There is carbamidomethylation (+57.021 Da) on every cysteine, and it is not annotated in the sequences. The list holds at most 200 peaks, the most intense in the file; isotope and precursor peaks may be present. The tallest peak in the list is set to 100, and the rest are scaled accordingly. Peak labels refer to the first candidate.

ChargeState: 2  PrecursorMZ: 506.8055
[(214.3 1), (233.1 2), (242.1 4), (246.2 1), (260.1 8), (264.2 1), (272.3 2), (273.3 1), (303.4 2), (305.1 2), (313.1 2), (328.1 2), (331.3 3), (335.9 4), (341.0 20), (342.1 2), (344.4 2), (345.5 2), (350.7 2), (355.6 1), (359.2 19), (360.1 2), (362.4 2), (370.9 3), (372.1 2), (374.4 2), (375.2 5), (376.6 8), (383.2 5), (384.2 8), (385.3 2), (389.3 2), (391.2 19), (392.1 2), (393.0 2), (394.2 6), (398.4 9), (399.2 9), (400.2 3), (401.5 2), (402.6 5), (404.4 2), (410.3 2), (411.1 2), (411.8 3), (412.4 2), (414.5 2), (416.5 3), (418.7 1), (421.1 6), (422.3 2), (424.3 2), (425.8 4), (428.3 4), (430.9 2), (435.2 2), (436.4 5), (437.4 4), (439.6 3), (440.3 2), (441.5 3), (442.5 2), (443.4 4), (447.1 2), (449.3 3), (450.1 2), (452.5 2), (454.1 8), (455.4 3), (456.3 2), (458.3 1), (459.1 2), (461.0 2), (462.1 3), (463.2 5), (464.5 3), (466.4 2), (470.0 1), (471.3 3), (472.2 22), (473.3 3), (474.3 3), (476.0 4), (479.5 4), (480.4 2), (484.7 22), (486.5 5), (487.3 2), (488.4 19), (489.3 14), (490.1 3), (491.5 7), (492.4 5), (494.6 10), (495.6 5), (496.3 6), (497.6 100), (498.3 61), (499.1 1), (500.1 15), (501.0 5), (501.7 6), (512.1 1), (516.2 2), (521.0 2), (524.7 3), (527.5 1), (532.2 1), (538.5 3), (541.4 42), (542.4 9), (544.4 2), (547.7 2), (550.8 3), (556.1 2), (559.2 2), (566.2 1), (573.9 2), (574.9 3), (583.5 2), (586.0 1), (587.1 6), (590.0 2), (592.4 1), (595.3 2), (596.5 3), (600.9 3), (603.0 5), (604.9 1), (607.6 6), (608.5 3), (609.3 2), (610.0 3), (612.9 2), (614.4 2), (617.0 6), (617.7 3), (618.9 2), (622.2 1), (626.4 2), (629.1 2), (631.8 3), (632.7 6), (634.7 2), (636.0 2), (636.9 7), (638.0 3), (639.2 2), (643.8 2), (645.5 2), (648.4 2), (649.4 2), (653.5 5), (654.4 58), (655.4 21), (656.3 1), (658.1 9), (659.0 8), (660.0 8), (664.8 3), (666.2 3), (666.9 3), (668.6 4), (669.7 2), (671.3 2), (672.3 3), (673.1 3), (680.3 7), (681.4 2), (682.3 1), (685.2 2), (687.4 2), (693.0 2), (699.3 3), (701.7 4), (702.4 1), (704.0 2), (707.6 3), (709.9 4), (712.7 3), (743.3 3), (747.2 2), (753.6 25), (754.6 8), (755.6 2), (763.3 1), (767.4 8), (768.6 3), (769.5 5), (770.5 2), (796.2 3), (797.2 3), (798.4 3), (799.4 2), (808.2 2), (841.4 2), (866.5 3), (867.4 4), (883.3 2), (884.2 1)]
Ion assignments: 497.6 parent-H2O²⁺ | 654.4 y6 | 541.4 y5 | 753.6 y7 | 472.2 b5 | 655.4 y6 M+1 | 341.0 b4-H2O | 359.2 b4 | 542.4 y5 M+1 | 754.6 y7 M+1 | 260.1 b3 | 767.4 b8 | 242.1 b3-H2O | 866.5 b9 | 473.3 b5 M+1 | 768.6 b8 M+1 | 360.1 b4 M+1
Suggested sequence: DGSVIPVVVK
Est. probability: 99%
Molecular formula: C46H81N11O14
Calculated mass: 1011.5964 Da
Mass error: +0.0 ppm
Intensity explained: 34%
Protein match: Protein groES (KP509_20G013200, A0A8T2SG76)
Position in protein: 53-62
Protein's organism: Ceratopteris richardii
Order not fixed by the main ion series: D1-S3, P6-V8

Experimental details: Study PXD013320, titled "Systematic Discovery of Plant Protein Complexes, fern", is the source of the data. The origin of the sample is Ceratopteris richardii. The sample: run type: fraction series; material: frond extract; extract: native extract, size exclusion chromatography. The sample was digested using trypsin. The instrument used was Orbitrap Fusion. Fragment tolerance: 0.5 m/z.